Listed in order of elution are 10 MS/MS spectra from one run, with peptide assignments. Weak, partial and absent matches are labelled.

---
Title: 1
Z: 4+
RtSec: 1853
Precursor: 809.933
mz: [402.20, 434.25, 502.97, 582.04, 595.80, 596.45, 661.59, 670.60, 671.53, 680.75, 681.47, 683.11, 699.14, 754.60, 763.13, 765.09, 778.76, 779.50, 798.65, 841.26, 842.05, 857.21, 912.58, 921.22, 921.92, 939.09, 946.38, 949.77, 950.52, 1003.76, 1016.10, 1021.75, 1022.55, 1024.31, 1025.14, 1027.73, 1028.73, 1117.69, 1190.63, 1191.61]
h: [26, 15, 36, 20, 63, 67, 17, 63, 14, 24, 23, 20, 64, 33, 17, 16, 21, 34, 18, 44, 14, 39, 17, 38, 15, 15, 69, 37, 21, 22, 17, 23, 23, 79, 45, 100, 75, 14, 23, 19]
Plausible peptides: no reliable match
Neutral mass: 3235.703 Da

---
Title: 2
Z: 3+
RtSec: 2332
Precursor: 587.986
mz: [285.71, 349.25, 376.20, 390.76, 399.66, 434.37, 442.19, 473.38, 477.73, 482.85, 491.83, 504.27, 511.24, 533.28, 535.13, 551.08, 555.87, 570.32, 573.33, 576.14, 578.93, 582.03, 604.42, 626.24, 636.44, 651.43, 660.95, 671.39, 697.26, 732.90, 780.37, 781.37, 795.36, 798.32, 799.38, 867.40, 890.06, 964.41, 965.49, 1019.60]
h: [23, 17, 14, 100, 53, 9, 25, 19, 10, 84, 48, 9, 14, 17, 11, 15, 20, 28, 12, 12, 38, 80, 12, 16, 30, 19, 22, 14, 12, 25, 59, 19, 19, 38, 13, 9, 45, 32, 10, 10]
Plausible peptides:
  (tmt)-GSHGQ(deam)TPSPGALPLGR	95%
Backbone bonds with an ion: 7 of 15 | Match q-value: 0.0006 | Source protein: Synapsin-1 (SYN1, P17600) | Location: 431-446 | Neutral mass: 1760.936 Da | Order taken from the database: G1-H3, G4-Q5, P9-A11, P13-R16
Fragment assignments: b5^2 at 349.25, y8^2 at 390.76, b6^2 at 399.66, y9^2 at 434.37, y4 at 442.19, y10^2 at 482.85, b8^2 at 491.83, b3 at 511.24, y11^2 at 533.28, prec-18^3 at 582.03, b11^2 at 604.42, y6 or y13^2 at 626.24, b12^2 at 660.95, b5 at 697.26, y8 at 780.37, y8+i at 781.37, b6 at 798.32, b6+i at 799.38, y9 at 867.40, y10 at 964.41, y10+i at 965.49

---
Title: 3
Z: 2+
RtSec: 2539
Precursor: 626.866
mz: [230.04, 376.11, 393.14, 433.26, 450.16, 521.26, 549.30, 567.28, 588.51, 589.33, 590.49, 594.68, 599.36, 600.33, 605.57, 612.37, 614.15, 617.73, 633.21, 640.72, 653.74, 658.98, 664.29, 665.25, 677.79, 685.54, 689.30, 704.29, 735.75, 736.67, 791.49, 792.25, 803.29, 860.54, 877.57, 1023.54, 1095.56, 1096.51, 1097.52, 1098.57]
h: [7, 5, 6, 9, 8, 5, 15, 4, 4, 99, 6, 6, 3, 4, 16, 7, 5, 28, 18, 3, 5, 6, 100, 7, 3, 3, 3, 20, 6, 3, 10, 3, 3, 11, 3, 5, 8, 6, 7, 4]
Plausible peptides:
  (tmt)-YGVN(deam)GVGK(tmt)	99%
Backbone bonds with an ion: 6 of 7 | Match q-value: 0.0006 | Source protein: Glia-derived nexin (SERPINE2, P07093) | Location: 83-90 | Neutral mass: 1251.717 Da | Order taken from the database: G5-V6
Fragment assignments: y1 at 376.11, b1 at 393.14, y2 at 433.26, b2 at 450.16, a3 at 521.26, b3 at 549.30, y4 at 589.33, y4+i at 590.49, prec-18^2 at 617.73, b4 at 664.29, b4+i at 665.25, y5 or b5-17 at 704.29, y7 at 860.54

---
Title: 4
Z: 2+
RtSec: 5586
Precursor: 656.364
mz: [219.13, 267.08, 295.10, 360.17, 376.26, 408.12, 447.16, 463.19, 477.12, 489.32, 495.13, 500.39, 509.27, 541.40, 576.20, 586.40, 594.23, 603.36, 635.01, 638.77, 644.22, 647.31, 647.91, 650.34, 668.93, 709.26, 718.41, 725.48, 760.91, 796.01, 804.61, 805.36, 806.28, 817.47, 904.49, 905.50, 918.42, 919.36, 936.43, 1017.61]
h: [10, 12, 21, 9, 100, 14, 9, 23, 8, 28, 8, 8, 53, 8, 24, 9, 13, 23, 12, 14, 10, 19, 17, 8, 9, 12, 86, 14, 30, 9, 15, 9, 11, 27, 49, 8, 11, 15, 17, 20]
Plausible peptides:
  YMLSVDNLK(tmt)	99%
Backbone bonds with an ion: 7 of 8 | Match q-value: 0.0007 | Source protein: Dynamin-1 (DNM1, Q05193) | Location: 563-571 | Neutral mass: 1310.713 Da | Order taken from the database: Y1-M2
Fragment assignments: a2 at 267.08, b2 at 295.10, y1 at 376.26, b3 at 408.12, b4-18 at 477.12, y2 at 489.32, b4 at 495.13, y7-18^2 at 500.39, y7^2 at 509.27, b5-18 at 576.20, y3-17 at 586.40, b5 at 594.23, y3 at 603.36, prec-18^2 at 647.31, b6 at 709.26, y4 at 718.41, b7-18 at 805.36, b7-17 at 806.28, y5 at 817.47, y6 at 904.49, y6+i at 905.50, b8-18 at 918.42, b8-17 at 919.36, b8 at 936.43, y7 at 1017.61

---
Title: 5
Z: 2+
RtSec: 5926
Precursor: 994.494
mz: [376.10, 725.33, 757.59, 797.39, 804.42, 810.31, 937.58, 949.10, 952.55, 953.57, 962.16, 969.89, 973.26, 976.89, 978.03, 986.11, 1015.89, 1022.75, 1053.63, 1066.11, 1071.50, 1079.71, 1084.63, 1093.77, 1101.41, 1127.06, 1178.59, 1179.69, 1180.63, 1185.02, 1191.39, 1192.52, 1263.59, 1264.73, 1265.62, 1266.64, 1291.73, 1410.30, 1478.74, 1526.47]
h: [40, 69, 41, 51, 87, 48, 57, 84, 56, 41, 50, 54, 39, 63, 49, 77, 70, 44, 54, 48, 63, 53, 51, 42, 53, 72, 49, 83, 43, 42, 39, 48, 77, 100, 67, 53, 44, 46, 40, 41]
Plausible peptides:
  DHEEWIC(cam)TINNISK(tmt)	70%
  another sequence or form	30%
Neutral mass: 1986.973 Da
Fragment assignments: y1 at 376.10, y5 at 804.42, b6 at 810.31, b8 at 1071.50, y8 at 1178.59, y9 at 1291.73

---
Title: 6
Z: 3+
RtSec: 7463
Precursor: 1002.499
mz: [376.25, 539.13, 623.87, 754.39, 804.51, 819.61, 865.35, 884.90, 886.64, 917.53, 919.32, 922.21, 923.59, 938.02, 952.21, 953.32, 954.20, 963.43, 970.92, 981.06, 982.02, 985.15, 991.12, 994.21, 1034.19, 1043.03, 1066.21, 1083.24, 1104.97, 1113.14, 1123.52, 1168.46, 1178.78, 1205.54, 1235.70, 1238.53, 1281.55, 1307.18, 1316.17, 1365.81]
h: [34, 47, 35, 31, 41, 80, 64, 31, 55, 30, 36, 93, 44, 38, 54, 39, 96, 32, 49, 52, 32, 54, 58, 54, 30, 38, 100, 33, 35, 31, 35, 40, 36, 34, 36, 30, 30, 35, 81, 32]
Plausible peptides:
  (tmt)-SAESSLDFSQSSSLLNGGSGPGGDYK(tmt)	90%
Backbone bonds with an ion: 8 of 25 | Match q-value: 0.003 | Source protein: Neurofilament medium polypeptide (NEFM, P07197) | Location: 70-95 | Neutral mass: 3004.475 Da | Peptide ends: one end was not made by the enzyme | Order taken from the database: S1-D7, F8-Q10, S11-L15, G17-S19, P21-D24
Fragment assignments: y1 at 376.25, y2 at 539.13, y6 at 865.35, b15^2 at 884.90, b7 at 919.32, y7 at 922.21, y18^2 or b17^2 at 970.92, y9 or b8 at 1066.21, y10 at 1123.52, b10 at 1281.55

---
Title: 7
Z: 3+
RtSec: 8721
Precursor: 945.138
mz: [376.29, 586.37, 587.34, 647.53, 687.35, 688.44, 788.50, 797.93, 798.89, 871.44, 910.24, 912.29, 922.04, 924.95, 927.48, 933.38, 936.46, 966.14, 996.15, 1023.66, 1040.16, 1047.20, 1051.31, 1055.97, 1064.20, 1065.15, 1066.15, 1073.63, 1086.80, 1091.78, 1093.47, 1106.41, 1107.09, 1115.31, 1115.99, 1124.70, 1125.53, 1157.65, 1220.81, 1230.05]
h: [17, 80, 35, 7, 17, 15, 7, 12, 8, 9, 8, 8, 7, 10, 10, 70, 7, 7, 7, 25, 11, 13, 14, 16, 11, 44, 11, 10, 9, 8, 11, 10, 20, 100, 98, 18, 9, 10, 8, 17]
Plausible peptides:
  (tmt)-M(ox)QEAMTQEVSDVFSDTTTPIK(tmt) with an M+1 precursor	70%
  (tmt)-M(ox)QEAMTQ(deam)EVSDVFSDTTTPIK(tmt)	5%
  (tmt)-M(ox)Q(deam)EAMTQEVSDVFSDTTTPIK(tmt)	5%
  (tmt)-MQEAM(ox)TQ(deam)EVSDVFSDTTTPIK(tmt)	5%
Source protein: Vinculin (VCL, P18206) | Location: 587-607 | Neutral mass: 2832.392 Da (M+1 peak)
Fragment assignments, taking the likeliest candidate: y1 at 376.29, y3 at 586.37, y3+i at 587.34, b9^2 at 647.53, y4 at 687.35, y5 at 788.50, b12^2 at 797.93, b13^2 or y6-18 at 871.44, b17^2 or y8-18 at 1073.63, y8 or y18-17^2 at 1091.78, b18-18^2 at 1115.31

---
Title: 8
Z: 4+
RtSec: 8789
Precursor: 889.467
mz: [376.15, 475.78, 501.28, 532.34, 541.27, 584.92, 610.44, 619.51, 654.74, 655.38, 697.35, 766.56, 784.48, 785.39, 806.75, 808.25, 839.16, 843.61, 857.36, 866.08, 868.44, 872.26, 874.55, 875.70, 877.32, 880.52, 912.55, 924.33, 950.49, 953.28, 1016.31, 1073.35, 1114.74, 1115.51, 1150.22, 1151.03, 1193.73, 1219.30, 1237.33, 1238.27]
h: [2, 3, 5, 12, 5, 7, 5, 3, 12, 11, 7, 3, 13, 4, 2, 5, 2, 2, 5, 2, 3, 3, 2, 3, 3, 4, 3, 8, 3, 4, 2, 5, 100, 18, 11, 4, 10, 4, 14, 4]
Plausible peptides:
  (tmt)-SALPVSPSISSAPVPVEIENLPQSPGTDQHDR with an M+1 precursor	90%
Backbone bonds with an ion: 5 of 31 | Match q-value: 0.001 | Source protein: Band 4.1-like protein 5 (EPB41L5, Q9HCM4) | Location: 413-444 | Neutral mass: 3553.839 Da (M+1 peak) | Order taken from the database: S1-L3, P4-V5, P7-S10, S11-A12, P13-R32
Fragment assignments: b3 at 501.28, b5 at 697.35, b6 at 784.48, b6+i at 785.39, y26^3 or b17^2 at 924.33, b8-18 at 950.49, y20^2 at 1114.74, y21^2 or b21-18^2 at 1150.22, y22^2 at 1193.73, y23^2 or y11 at 1237.33

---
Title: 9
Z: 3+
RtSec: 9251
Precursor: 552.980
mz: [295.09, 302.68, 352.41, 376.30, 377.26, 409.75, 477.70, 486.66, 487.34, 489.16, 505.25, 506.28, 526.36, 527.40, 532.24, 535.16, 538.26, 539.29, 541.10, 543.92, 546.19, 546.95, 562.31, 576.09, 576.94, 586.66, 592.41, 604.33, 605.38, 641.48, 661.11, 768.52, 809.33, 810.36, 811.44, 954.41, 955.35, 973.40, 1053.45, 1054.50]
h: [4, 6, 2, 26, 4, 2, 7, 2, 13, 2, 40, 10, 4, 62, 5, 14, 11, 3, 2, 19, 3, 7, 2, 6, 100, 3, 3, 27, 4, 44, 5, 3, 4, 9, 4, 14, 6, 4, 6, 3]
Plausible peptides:
  (tmt)-YN(deam)FIADVVEK(tmt)	90%
Backbone bonds with an ion: 5 of 9 | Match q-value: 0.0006 | Neutral mass: 1655.918 Da | Order taken from the database: Y1-A5
Fragment assignments: y3^2 at 302.68, y1 at 376.30, y1+i at 377.26, y5^2 at 409.75, b6^2 at 477.70, y2-18 at 487.34, y2 at 505.25, y2+i at 506.28, b7^2 at 527.40, b8^2 at 576.94, y3 at 604.33, y3+i at 605.38, b9^2 at 641.48, b6 at 954.41, b6+i at 955.35, b7 at 1053.45, b7+i at 1054.50

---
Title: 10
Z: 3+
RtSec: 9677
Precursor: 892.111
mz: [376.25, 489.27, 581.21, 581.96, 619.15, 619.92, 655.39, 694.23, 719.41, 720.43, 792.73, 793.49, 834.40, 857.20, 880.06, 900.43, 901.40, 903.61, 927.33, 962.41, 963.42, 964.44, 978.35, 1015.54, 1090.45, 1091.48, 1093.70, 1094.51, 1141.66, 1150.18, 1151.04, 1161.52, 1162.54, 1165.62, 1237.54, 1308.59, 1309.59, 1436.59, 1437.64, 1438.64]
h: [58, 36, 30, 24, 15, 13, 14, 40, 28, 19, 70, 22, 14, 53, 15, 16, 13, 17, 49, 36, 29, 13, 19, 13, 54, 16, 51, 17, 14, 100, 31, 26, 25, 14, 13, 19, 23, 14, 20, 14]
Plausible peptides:
  (tmt)-N(deam)LQDAENFFQFQGDADDLK(tmt)	40%
  (tmt)-NLQDAEN(deam)FFQFQGDADDLK(tmt)	35%
  (tmt)-NLQ(deam)DAENFFQFQGDADDLK(tmt)	20%
Source protein: Spectrin beta chain, erythrocytic (SPTB, P11277) | Location: 738-756 | Neutral mass: 2673.311 Da
Fragment assignments, taking the likeliest candidate: y1 at 376.25, y2 at 489.27, b8^2 at 581.96, y9^2 at 619.15, b9^2 at 655.39, y4 at 719.41, b11^2 at 792.73, b12^2 at 857.20, y7 at 962.41, b15^2 or y15-18^2 at 978.35, b7 at 1015.54, y8 at 1090.45, y8+i at 1091.48, b17^2 at 1093.70, b18^2 at 1150.18, y18^2 at 1165.62, y9 at 1237.54, b9 at 1309.59, b10 at 1437.64, b10+i at 1438.64

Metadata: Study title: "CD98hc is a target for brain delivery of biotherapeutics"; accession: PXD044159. The sample originates from Homo sapiens. Digest: trypsin. MS/MS on Orbitrap Fusion, fragmentation by CID. Fragment masses are of low resolution, good to about 0.5 m/z.